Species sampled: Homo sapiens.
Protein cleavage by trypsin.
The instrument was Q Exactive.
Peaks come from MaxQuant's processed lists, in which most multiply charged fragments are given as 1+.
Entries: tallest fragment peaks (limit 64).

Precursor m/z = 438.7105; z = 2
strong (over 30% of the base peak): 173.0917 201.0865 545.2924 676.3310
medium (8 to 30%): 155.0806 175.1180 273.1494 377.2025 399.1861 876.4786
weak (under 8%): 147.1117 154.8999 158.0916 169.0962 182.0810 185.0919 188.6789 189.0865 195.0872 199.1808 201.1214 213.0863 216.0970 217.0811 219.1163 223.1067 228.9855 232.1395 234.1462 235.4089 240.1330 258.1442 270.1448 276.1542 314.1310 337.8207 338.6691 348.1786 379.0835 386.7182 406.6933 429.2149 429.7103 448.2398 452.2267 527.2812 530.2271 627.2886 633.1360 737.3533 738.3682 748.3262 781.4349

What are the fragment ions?
y5 = 545.2924, y6 = 676.3310, b2 = 201.0865, a2 = 173.0917, y5^2 = 273.1494, y3 = 377.2025, int(PATE) = 399.1861, y1 = 147.1117, y5-H2O = 527.2812, y6^2 = 338.6691, y2-H2O = 258.1442, int(PAT) = 270.1448, y2 = 276.1542, y4 = 448.2398, int(PA) = 169.0962

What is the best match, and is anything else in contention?
AEMPATEK
Estimated probability: 99%